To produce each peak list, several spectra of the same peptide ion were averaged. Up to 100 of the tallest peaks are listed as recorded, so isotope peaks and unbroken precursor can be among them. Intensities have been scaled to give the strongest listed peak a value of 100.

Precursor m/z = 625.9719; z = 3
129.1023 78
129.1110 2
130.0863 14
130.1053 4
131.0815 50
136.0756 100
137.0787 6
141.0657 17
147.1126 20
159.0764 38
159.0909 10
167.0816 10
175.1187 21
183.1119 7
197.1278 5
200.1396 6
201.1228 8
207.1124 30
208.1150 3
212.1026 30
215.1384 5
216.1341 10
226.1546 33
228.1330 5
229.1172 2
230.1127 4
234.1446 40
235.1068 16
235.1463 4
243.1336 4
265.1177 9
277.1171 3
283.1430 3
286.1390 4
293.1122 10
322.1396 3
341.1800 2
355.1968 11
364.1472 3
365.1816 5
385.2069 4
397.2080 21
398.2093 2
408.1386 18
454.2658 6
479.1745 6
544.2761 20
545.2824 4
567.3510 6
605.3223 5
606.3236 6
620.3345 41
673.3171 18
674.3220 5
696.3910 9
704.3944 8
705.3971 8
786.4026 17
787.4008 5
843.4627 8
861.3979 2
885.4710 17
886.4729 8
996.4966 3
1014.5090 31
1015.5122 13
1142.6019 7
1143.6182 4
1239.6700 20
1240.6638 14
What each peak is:
y1 +K: 147.11
y2 +S: 234.14
y3 +Y: 397.21
y4 +F: 544.28
y5 +E: 673.32
y6 +I: 786.40
y7 +V: 885.47
y8 +E: 1014.51
y9 +K: 1142.60
y10 +P: 1239.67
y10^2+: 620.33
b2 +AS: 159.08
b3 +A: 230.11
y1-H2O: 129.10
y1-NH3: 130.09
y2-H2O: 216.13
y8-H2O: 996.50
b2-H2O: 141.07
b3-H2O: 212.10
a2: 131.08
EV-CO internal: 201.12
AY-CO internal: 207.11
IE-CO internal: 215.14
PK internal: 226.15
EV internal: 229.12
AY internal: 235.11
IE internal: 243.13
YE-CO internal: 265.12
EF internal: 277.12
YE internal: 293.11
SAY internal: 322.14
DPK internal: 341.18
PKE internal: 355.20
AYE internal: 364.15
YED internal: 408.14
PKEV internal: 454.27
AYED internal: 479.17
PKEVI internal: 567.35
PKEVIE internal: 696.39
immonium Y: 136.08
y1-H2O 13C: 130.11
immonium Y 13C: 137.08
AY-CO internal 13C: 208.12
y2 13C: 235.15
y3 13C: 398.21
y4 13C: 545.28
y5 13C: 674.32
y6 13C: 787.40
y7 13C: 886.47
y8 13C: 1015.51
y9 13C: 1143.62
y10 13C: 1240.66
Top hit: ASAYEDPKEVIEFYSK
Probability correct: 99%
Lower-ranked matches: none close
Formula: C86H126N18O29; Intensity explained: 88%; Protein: Trigger factor (tig, P0A850); Location: 375-390; Taxon: Escherichia coli; Order not fixed by the main ion series: A1-S2, Y4-D6

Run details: The sample was taken from Escherichia coli. The spectra were recorded with HCD fragmentation.